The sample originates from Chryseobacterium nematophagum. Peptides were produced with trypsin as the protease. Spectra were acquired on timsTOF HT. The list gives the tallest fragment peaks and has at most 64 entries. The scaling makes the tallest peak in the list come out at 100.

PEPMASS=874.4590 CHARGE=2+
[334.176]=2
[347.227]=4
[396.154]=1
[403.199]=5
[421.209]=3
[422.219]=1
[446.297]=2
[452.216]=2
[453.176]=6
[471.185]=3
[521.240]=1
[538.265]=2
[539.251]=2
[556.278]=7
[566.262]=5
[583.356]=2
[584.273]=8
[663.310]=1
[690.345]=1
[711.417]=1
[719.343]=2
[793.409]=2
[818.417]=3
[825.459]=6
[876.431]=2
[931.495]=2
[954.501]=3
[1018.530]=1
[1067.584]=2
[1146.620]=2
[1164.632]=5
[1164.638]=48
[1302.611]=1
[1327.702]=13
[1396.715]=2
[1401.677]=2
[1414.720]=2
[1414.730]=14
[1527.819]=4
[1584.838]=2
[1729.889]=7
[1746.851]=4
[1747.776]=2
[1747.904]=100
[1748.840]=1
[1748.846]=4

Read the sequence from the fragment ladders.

Since the precursor at m/z 874.4590 has charge 2+, its neutral mass is 1746.903 Da.

y ladder (C-terminus first), start = water + proton (19.018):
y? 347.227: +328.209 = a stretch of undetermined residues
y? 446.297: +99.070 = V
y? 583.356: +137.059 = H
y? 711.417: +128.061 = Q
y? 825.459: +114.042 = N
y? 954.501: +129.042 = E
y? 1067.584: +113.083 = L/I
y? 1164.638: +97.054 = P
y? 1327.702: +163.064 = Y
y? 1414.730: +87.028 = S
y? 1527.819: +113.089 = L/I
y? 1584.838: +57.019 = G
Gap from the last y ion to MH+: 163.07 = Y

Reading from the N-terminal end, the b series starts at a proton (1.007):
b? 334.176: +333.169 = a stretch of undetermined residues
b? 421.209: +87.033 = S
b? 584.273: +163.064 = Y
b? 1302.611: +718.338 = a stretch of undetermined residues
b? 1401.677: +99.066 = V
Subtracting water and the last b ion from MH+: 328.22 = a stretch of undetermined residues

Combined: YGLSYPLENQHV{328.209}. These steps give only the mass of each gap. I and L are not distinguished.

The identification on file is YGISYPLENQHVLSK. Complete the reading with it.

LSK weighs 328.211, for the gap of 328.209.
Calculated mass 1746.894 Da; observed 1746.903 Da.

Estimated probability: 0.99
Fragment ions: 334.176 is b3 | 347.227 is y3 | 403.199 is b4-H2O | 421.209 is b4 | 446.297 is y4 | 556.278 is a5 | 566.262 is b5-H2O | 583.356 is y5 | 584.273 is b5 | 663.310 is b6-H2O | 711.417 is y6 | 719.343 is int(PLENQH) | 825.459 is y7 | 954.501 is y8 | 1067.584 is y9 | 1146.620 is y10-H2O | 1164.638 is y10 | 1302.611 is b11 | 1327.702 is y11 | 1396.715 is y12-H2O | 1401.677 is b12 | 1414.730 is y12 | 1527.819 is y13 | 1584.838 is y14 | 1747.904 is p